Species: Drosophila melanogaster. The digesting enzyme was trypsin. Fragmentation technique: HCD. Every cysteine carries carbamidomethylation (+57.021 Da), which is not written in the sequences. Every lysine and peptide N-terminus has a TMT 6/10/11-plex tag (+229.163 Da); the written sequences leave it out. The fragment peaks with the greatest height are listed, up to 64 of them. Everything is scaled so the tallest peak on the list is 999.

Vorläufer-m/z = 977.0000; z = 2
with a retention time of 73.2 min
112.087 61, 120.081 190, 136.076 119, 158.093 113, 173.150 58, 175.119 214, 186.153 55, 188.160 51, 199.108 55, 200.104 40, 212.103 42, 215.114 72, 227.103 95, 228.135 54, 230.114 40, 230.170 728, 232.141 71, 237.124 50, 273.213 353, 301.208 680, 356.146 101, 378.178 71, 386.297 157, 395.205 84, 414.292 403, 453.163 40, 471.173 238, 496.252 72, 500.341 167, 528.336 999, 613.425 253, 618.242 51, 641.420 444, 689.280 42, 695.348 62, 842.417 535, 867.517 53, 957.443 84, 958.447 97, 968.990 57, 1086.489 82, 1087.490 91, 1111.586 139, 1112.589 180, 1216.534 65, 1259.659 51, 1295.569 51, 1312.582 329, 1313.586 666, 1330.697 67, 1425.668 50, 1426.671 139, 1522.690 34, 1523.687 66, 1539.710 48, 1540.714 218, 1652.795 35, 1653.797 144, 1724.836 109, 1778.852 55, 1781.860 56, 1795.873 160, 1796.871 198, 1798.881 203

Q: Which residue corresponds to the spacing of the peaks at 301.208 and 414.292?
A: The spacing comes out at 113.084. That corresponds to leucine or isoleucine (L/I), residue mass 113.084.

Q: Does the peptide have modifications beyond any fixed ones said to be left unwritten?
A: No reportable modification.

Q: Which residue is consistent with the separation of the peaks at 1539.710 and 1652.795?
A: The distance between the peaks is 113.085, which fits the residue mass of leucine or isoleucine (L/I), 113.084.

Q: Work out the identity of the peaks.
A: 175.119 y1 +R, 232.141 y2 +G, 395.205 y3 +Y, 496.252 y4 +T, 695.348 y6 +AQ, 842.417 y7 +F, 957.443 y8 +D, 1086.489 y9 +E, 1312.582 y11 +PE, 1425.668 y12 +L, 1539.710 y13 +N, 1652.795 y14 +L, 301.208 b1 +A, 414.292 b2 +L, 528.336 b3 +N, 641.420 b4 +L, 867.517 b6 +PE, 1111.586 b8 +ED, 158.093 y1-NH3, 215.114 y2-NH3, 378.178 y3-NH3, 1522.690 y13-NH3, 273.213 a1, 386.297 a2, 500.341 a3, 613.425 a4, 199.108 int. PE-CO, 200.104 int. AQ, 212.103 int. QT-H2O, 227.103 int. PE, 228.135 int. LN, 230.114 int. QT, 356.146 int. PEE, 471.173 int. PEED, 618.242 int. PEEDF, 689.280 int. PEEDFA, 112.087 Imm-R-NH3, 120.081 Imm-F, 136.076 Imm-Y, 230.170 whole tag, 958.447 y8+i, 1087.490 y9+i, 1112.589 b8+i

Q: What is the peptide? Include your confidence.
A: ALNLPEEDFAQTYGR [near certain]

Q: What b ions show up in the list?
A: b1, b2, b3, b4, b6 and b8.

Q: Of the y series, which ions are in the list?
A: y1, y2, y3, y4, y6, y7, y8, y9, y11, y12, y13 and y14.

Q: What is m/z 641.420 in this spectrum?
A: At m/z 641.420: b4, corresponding to the first 4 residues (ALNL), charge 1+.